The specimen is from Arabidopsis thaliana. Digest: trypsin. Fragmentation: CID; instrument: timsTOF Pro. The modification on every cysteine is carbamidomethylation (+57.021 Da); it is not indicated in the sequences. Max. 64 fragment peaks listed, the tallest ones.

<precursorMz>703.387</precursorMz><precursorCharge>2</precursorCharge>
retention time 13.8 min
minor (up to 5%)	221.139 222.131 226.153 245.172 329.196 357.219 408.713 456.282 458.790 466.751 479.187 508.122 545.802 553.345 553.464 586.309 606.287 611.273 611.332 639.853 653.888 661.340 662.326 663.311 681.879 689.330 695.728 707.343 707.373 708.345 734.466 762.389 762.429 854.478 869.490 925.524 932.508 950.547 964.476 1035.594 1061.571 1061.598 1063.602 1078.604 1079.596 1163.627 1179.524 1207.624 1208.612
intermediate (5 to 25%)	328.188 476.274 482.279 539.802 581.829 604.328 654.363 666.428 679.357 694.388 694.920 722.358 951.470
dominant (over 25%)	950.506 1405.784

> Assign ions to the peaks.
y4 at 482.28; y5 +E at 611.33; y8 +PIE at 950.51; y9 +K at 1078.60; y9++ at 539.80; y10 +E at 1207.62; y10++ at 604.33; b3 +VVE at 328.19; b4 +K at 456.28; b5 +P at 553.35; b6 +I at 666.43; b9 +EEH at 1061.57; y6-H2O at 722.36; y8-H2O at 932.51; y8-H2O++ at 466.75; prec-H2O++ at 694.39; prec at 1405.78; int(VEK) at 357.22; int(PIEEHT) at 707.34

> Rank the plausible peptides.
VVEKPIEEHTPK
Estimated confidence: confident

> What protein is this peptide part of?
Remorin (DBP, O80837), residues 49 to 60.

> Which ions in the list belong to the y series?
y4, y5, y8, y9 and y10.

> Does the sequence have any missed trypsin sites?
No, none.